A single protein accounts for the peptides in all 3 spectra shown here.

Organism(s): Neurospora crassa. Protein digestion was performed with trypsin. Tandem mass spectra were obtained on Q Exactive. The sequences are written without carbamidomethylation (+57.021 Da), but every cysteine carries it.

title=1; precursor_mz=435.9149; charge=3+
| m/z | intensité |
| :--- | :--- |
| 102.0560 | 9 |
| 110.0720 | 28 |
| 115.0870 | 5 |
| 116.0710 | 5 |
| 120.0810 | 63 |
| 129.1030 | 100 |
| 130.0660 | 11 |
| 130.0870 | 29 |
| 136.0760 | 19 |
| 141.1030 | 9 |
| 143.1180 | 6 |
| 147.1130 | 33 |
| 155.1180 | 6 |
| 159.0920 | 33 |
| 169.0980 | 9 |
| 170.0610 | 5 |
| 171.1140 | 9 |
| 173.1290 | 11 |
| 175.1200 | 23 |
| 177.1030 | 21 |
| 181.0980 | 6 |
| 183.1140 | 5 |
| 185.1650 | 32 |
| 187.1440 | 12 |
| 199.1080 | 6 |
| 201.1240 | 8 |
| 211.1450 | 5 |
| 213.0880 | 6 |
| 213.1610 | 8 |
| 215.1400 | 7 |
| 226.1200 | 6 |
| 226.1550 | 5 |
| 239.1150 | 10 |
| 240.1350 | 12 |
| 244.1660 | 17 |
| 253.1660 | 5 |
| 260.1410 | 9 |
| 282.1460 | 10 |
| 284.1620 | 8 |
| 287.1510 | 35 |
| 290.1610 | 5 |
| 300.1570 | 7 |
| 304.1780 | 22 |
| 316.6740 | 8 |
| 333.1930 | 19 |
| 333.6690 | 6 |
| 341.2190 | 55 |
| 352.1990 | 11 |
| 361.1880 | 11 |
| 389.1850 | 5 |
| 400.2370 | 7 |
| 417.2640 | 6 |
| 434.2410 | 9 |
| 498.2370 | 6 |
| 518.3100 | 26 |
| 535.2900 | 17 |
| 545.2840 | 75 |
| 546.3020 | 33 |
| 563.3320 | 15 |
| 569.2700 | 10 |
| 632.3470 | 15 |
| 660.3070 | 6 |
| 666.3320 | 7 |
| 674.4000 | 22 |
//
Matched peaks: y1 +K 147.1130; y2 +W 333.1930; y3 +T 434.2410; y4 +T 535.2900; y5 +P 632.3470; y5++ 316.6740; b2 +FR 304.1780; b3 +L 417.2640; b4 +E 546.3020; b5 +K 674.4000; y1-H2O 129.1030; y1-NH3 130.0870; b2-NH3 287.1510; b3-NH3 400.2370; a4 518.3100; int(PTT-H2O) 282.1460; int(PTT) 300.1570; int(TTW) 389.1850; Imm-E 102.0560; Imm-F 120.0810; Imm-W 159.0920
Peptide call: FRLEKPTTWK
Conf.: 0.99

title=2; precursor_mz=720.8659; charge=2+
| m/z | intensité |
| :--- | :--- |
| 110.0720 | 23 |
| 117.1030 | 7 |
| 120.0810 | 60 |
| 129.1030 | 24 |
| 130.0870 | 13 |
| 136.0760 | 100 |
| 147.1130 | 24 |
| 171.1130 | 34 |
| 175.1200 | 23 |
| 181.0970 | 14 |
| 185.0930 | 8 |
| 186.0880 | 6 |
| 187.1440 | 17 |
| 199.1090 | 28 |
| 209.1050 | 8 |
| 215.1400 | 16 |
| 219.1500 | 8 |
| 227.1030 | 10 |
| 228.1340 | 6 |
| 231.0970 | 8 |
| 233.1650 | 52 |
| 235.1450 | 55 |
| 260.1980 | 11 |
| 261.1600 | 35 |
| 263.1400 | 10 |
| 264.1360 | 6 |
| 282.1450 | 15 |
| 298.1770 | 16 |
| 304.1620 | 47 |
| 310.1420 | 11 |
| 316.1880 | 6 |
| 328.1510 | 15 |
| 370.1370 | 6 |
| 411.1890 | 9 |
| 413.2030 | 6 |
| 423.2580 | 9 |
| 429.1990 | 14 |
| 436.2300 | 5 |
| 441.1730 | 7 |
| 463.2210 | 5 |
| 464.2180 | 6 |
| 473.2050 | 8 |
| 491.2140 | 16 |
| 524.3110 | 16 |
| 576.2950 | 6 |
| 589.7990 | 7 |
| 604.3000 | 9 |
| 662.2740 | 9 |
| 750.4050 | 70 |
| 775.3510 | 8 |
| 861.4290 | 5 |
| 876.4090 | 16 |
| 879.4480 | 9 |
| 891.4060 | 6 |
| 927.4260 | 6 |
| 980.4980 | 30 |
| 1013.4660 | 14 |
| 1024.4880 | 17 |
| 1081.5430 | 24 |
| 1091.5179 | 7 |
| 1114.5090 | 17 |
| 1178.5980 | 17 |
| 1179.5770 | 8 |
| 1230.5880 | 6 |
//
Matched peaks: y1 +K 147.1130; y2 +I 260.1980; y3 +Y 423.2580; y4 +T 524.3110; y6 +PE 750.4050; y7 +E 879.4480; y8 +T 980.4980; y9 +T 1081.5430; y10 +P 1178.5980; y10++ 589.7990; b2 +VY 263.1400; y1-H2O 129.1030; y1-NH3 130.0870; y7-H2O 861.4290; a2 235.1450; int(TEP-H2O) 310.1420; int(TEP) 328.1510; int(PTTE) 429.1990; int(YPTT) 463.2210; int(PETY) 491.2140; int(PETYI) 604.3000; Imm-Y 136.0760
Peptide call: VYPTTEPETYIK
Conf.: 0.99

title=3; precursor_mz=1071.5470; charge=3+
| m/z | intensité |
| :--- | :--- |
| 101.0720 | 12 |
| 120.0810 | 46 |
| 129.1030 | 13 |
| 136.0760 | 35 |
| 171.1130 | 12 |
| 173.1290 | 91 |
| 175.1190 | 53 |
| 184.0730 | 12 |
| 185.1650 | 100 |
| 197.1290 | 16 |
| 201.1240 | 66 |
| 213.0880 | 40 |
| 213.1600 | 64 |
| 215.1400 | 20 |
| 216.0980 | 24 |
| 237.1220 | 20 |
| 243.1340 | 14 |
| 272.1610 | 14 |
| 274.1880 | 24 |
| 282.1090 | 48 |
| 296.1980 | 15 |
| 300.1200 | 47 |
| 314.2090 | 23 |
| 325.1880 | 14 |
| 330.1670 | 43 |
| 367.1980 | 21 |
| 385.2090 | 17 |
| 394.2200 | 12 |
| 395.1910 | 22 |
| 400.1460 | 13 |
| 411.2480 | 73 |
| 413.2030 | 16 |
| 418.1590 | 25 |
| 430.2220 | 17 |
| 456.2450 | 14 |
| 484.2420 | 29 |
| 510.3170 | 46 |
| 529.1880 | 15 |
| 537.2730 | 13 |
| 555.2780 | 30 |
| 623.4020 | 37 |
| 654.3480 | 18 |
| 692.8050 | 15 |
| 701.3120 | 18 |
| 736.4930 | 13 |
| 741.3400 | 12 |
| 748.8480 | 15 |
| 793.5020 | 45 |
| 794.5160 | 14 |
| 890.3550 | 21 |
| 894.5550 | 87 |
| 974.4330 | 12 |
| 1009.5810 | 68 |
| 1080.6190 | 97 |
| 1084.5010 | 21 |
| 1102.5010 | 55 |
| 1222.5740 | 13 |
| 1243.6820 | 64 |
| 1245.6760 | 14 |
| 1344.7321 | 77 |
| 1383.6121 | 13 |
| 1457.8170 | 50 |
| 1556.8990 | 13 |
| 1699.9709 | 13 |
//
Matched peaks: y1 +R 175.1190; y2 +V 274.1880; y3 +H 411.2480; y4 +V 510.3170; y5 +L 623.4020; y6 +L 736.4930; y7 +G 793.5020; y8 +T 894.5550; y9 +D 1009.5810; y10 +A 1080.6190; y11 +Y 1243.6820; y12 +T 1344.7321; y13 +L 1457.8170; y14 +V 1556.8990; b2 +IV 213.1600; b3 +T 314.2090; b11 1102.5010; y3-NH3 394.2200; b3-H2O 296.1980; b8-H2O 741.3400; b11-H2O 1084.5010; b14-H2O 1383.6121; a2 185.1650; int(AV) 171.1130; int(VT-CO) 173.1290; int(LT-H2O) 197.1290; int(VT) 201.1240; int(PD) 213.0880; int(LT) 215.1400; int(SQ) 216.0980; int(SIA) 272.1610; int(PDS-H2O) 282.1090; int(PDS) 300.1200; int(PDSI) 413.2030; int(PDSIA) 484.2420; int(PDSIAA) 555.2780; Imm-Q 101.0720; Imm-Y 136.0760
Peptide call: IVTGGSDESQQPDSIAAVLTYADTGLLVHVR
Conf.: 0.99

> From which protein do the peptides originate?
NAD binding Rossmann fold oxidoreductase (NCU08882, Q7S754).

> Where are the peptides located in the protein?
FRLEKPTTWK (160-169), IVTGGSDESQQPDSIAAVLTYADTGLLVHVR (214-244), VYPTTEPETYIK (313-324).

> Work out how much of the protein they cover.
53 of the 370 residues, or 14%.